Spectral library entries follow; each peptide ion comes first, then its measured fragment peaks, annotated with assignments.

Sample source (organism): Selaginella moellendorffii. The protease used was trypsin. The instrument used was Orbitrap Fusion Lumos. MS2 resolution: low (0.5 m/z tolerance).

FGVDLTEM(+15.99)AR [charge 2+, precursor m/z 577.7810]
419.4 (124) [b4+]
436.0 (579)
440.4 (91)
464.4 (326)
470.5 (119)
475.9 (104)
477.0 (252)
487.6 (305)
488.4 (120)
502.5 (89)
504.5 (137)
513.1 (450)
522.3 (211) [y4+]
526.6 (119)
532.4 (163) [b5+]
533.6 (90)
543.3 (137)
545.7 (119)
546.6 (92)
547.5 (123)
551.0 (105)
552.8 (94)
559.7 (169)
560.6 (286)
561.5 (133)
562.7 (112)
563.6 (169)
565.5 (163)
566.5 (357)
567.4 (203)
568.8 (698) [precursor-H2O++]
569.6 (999)
570.8 (160)
592.6 (105)
623.5 (424) [y5+]
624.5 (205) [y5+ isotope]
630.5 (192)
671.6 (116)
679.7 (99)
683.7 (120)
699.9 (113)
707.9 (188)
708.6 (223)
716.2 (183)
727.7 (185)
728.8 (347)
729.8 (213)
730.7 (102)
736.5 (217) [y6+]
737.4 (94) [y6+ isotope]
744.7 (144)
752.6 (199)
768.8 (111)
814.6 (369)
815.6 (226)
851.6 (417) [y7+]
852.6 (246) [y7+ isotope]
853.7 (104)
870.7 (260)
871.6 (146)
927.7 (599)
928.7 (320)
981.7 (140)
982.6 (113)
Estimated probability: 99%

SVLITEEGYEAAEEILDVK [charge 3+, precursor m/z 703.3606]
361.3 (289) [y3+]
413.5 (86)
474.5 (121) [y4+]
561.5 (90) [b10++]
563.3 (124)
564.2 (129)
587.7 (129)
588.6 (136)
596.9 (85) [b11++]
604.1 (84)
613.3 (278)
614.1 (157)
628.7 (146)
629.4 (151)
632.6 (252) [b12++]
643.7 (135)
644.7 (166)
646.0 (97)
671.6 (106)
672.6 (200)
676.6 (162)
679.6 (103)
680.5 (84)
684.2 (86)
685.3 (566)
686.1 (189)
687.7 (99)
690.8 (140)
691.9 (156)
693.4 (230)
694.2 (999)
695.0 (227)
716.6 (112) [y6+]
761.7 (155) [b14++]
772.4 (91) [b7+]
776.6 (124)
777.7 (147)
796.5 (105)
798.4 (138)
808.8 (89)
818.0 (485) [b15++]
818.7 (353)
834.3 (286)
835.3 (85)
845.8 (166)
846.7 (94)
848.8 (262) [y15++]
871.8 (112)
874.8 (684) [b16++]
875.7 (192)
883.0 (90)
904.9 (170) [y16++]
905.8 (113)
916.8 (149)
923.8 (108)
947.8 (98)
961.8 (456) [y17++]
981.9 (281) [b18++]
982.8 (95)
1109.8 (110)
1110.8 (123)
1121.8 (111)
1133.8 (90)
1522.0 (89)
Estimated probability: 99%

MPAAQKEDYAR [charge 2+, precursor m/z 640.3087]
282.2 (51)
300.3 (68) [b3+]
343.3 (41)
371.3 (55) [b4+]
409.4 (322) [y3+]
410.4 (60) [y3+ isotope]
490.8 (118)
491.5 (42)
499.3 (75) [b5+]
524.4 (80) [y4+]
526.5 (299) [y9++]
564.3 (42)
566.6 (128)
573.5 (44)
575.1 (999) [y10++]
576.2 (117)
579.8 (79)
583.8 (50)
591.3 (47)
597.1 (64)
597.9 (42)
604.2 (76)
607.4 (88)
608.1 (62)
610.5 (47) [b6-NH3+]
613.7 (43)
617.4 (69)
618.8 (55)
619.6 (80)
620.7 (76)
621.7 (36)
622.5 (205)
623.4 (104)
624.2 (56)
625.6 (84)
627.7 (185) [b6+]
628.5 (59) [b6+ isotope]
629.4 (109)
630.3 (100)
631.6 (922) [precursor-H2O++]
632.5 (163)
653.5 (203) [y5+]
654.7 (67) [y5+ isotope]
738.5 (67) [b7-H2O+]
756.7 (41) [b7+]
772.3 (41)
781.5 (306) [y6+]
782.7 (161) [y6+ isotope]
831.8 (73)
871.6 (279) [b8+]
872.7 (128) [b8+ isotope]
873.9 (41)
891.7 (56) [y7-H2O+]
892.7 (62)
909.7 (241) [y7+]
910.7 (97) [y7+ isotope]
980.7 (283) [y8+]
981.6 (252)
1034.8 (37)
1051.8 (194) [y9+]
1052.8 (111) [y9+ isotope]
1105.8 (45) [b10+]
1148.8 (89) [y10+]
1149.9 (75) [y10+ isotope]
Estimated probability: 99%

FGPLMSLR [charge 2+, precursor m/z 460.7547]
201.1 (30)
282.3 (28)
352.9 (25)
358.9 (999) [y6++]
360.0 (44)
371.3 (24)
375.3 (77) [y3+]
376.2 (51)
385.3 (59)
386.1 (25)
387.3 (130) [y7++ or a4+]
388.3 (25)
396.9 (31)
415.4 (40) [b4+]
421.5 (146)
423.5 (37)
429.9 (26)
438.1 (40)
440.2 (32)
442.1 (59)
443.3 (80)
444.3 (42)
445.2 (40)
448.3 (35)
449.3 (51)
451.2 (229)
452.2 (194)
453.3 (53)
454.5 (36)
471.1 (24)
476.9 (25)
478.0 (75)
489.4 (32) [y4-NH3+]
500.0 (29)
504.6 (25)
506.4 (127) [y4+]
507.6 (41) [y4+ isotope]
529.9 (34)
532.4 (24)
537.8 (39)
546.4 (84) [b5+]
547.4 (37) [b5+ isotope]
563.1 (94)
569.2 (23)
570.7 (82)
575.2 (27)
617.5 (22)
618.7 (23)
619.5 (80) [y5+]
620.6 (40) [y5+ isotope]
633.5 (27) [b6+]
634.5 (23)
646.6 (40)
651.5 (25)
709.6 (28)
715.6 (24)
716.6 (149) [y6+]
717.6 (41) [y6+ isotope]
718.6 (120) [a7+]
719.6 (133)
720.6 (42)
773.7 (66)
774.7 (27)
885.8 (25)
Estimated probability: 99%